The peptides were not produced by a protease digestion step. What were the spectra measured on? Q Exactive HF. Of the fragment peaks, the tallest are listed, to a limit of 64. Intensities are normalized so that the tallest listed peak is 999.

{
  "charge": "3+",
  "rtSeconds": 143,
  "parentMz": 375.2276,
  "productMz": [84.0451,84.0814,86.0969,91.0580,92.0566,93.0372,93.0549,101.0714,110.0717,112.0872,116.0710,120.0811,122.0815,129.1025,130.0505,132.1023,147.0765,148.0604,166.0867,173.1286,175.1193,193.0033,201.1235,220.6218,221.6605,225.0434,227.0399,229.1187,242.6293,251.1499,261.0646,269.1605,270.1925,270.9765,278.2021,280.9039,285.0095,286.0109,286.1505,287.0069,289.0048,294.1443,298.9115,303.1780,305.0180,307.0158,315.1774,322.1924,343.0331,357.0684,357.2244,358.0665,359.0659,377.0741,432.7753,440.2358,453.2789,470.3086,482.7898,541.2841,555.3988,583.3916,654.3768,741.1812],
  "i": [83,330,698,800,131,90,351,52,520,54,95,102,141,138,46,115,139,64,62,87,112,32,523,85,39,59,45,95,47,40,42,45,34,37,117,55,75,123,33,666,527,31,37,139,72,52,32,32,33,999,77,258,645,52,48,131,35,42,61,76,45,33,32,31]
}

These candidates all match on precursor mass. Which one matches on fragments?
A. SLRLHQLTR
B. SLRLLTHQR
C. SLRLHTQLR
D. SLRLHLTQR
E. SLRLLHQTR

SLRLLTHQR, labeled B. Ion matches (b and y): 5 for A, 9 for B, 5 for C, 6 for D and 7 for E.

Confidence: 99%
Fragment assignments: y1 (175.1193), y2 (303.1780), y3 (440.2358), y3^2 (220.6218), y4 (541.2841), b2 (201.1235), b3 (357.2244), b4 (470.3086), b5 (583.3916), y2-NH3 (286.1505), b4-NH3 (453.2789), a2 (173.1286), a5 (555.3988), Q-NH3 immonium (84.0451), L/I immonium (86.0969), Q immonium (101.0714), H immonium (110.0717), R-NH3 immonium (112.0872)